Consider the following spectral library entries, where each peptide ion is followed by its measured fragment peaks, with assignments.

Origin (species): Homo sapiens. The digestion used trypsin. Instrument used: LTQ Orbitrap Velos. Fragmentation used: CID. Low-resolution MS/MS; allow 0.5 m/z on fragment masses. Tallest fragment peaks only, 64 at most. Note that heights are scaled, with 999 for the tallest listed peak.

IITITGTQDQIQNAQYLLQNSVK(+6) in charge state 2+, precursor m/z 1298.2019
453.4 106 y4+
581.4 270 y5+ or b6-H2O+
694.5 448 y6+
807.6 432 y7+
808.6 91 y7+ isotope
940.6 102
943.7 88 b9+
970.7 650 y8+
971.7 181 y8+ isotope
1027.8 86 y18++
1053.6 181 b10-H2O+
1069.0 87
1069.8 119
1071.6 145 b10+
1078.4 361 y19++
1098.7 475 y9+
1099.7 177 y9+ isotope
1126.2 110
1134.8 224 y20++
1166.7 273 b11-H2O+
1167.7 218
1169.7 377 y10+
1170.7 159 y10+ isotope
1176.4 193
1184.8 467 b11+
1185.6 323 b11+ isotope
1266.8 98 y11-NH3+
1272.0 92
1280.0 90
1280.9 508
1281.7 113
1283.7 677 y11+
1284.7 301 y11+ isotope
1394.7 195 y12-NH3+
1395.8 97 y12-NH3+ isotope
1411.8 999 y12+
1412.8 483 y12+ isotope
1426.7 140 b13+
1479.8 122 b14-H2O+
1480.8 87
1497.8 232 b14+
1498.8 166 b14+ isotope
1524.9 376 y13+
1525.9 146 y13+ isotope
1607.8 140 b15-H2O+
1608.8 142
1625.8 205 b15+
1626.9 185 b15+ isotope
1652.9 242 y14+
1653.9 165 y14+ isotope
1768.1 359 y15+
1769.0 288 y15+ isotope
1770.9 150 b16-H2O+
1772.0 194 b16-NH3+
1788.9 274 b16+
1790.0 178 b16+ isotope
1884.0 121 b17-H2O+
1885.0 185 b17-NH3+
1896.1 146 y16+
1897.1 98 y16+ isotope
1902.0 242 b17+
1903.0 249 b17+ isotope
1997.1 200 y17+
1998.1 215
Reliability: confident

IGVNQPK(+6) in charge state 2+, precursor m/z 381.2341
153.2 53
171.2 126 b2+
185.2 67
205.1 131
225.3 59
229.3 53
250.3 100 y2+
270.4 63 b3+
279.4 223
288.4 151
290.3 165
296.4 82 y5++
324.2 54
335.4 85
339.7 85
340.6 55
344.3 54
345.5 67
349.3 812
350.0 264
351.5 59
352.4 56
353.5 59
358.8 105
359.5 176
360.5 153
362.6 66
363.5 187
364.4 90
365.0 57
367.1 59
369.2 61
372.1 999 prec-H2O++
372.9 450
374.8 290
375.6 250
376.2 118
403.4 71
411.4 53
429.0 54
454.1 66
460.4 74
469.6 65
470.5 162
472.4 178
473.4 86
476.4 72
492.4 301 y4+
512.4 66 b5+
518.4 62
526.3 90
533.4 116
534.4 140
557.4 333
558.4 84
576.4 62
590.5 104
591.5 460 y5+
592.5 77
614.5 79
623.5 59
647.6 77
648.5 789 y6+
649.5 128 y6+ isotope
Reliability: probable

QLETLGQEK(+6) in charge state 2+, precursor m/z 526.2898
265.3 41 y2-NH3+
293.3 58
343.5 25 a3+
354.5 12
376.1 69
391.6 14
400.1 12
405.9 14
408.6 34
437.4 25
441.5 15
455.3 42 b4-NH3+
458.5 14
466.6 17
467.5 144 y4+
468.6 21 y4+ isotope
471.9 20
472.5 22 b4+
473.6 14
475.5 13
479.4 15
490.2 27
491.3 24
493.6 30
494.6 25
496.7 12
498.6 19
499.6 14
500.5 13
503.6 20
504.7 15
505.4 16
507.5 64
508.7 127
509.5 26
511.2 17
514.4 41
515.2 17
517.2 999 prec-H2O++
517.9 202
519.4 22
520.2 13
550.3 73
559.4 36
568.4 25 b5-NH3+
580.5 36 y5+
596.5 14
608.6 12
625.5 13
649.7 17
658.7 17
667.7 24
672.6 14
681.6 49 y6+
687.6 26
709.5 18
750.5 12
753.5 13
757.6 13
758.7 24
759.6 150
760.6 30
810.6 39 y7+
817.5 12
Reliability: probable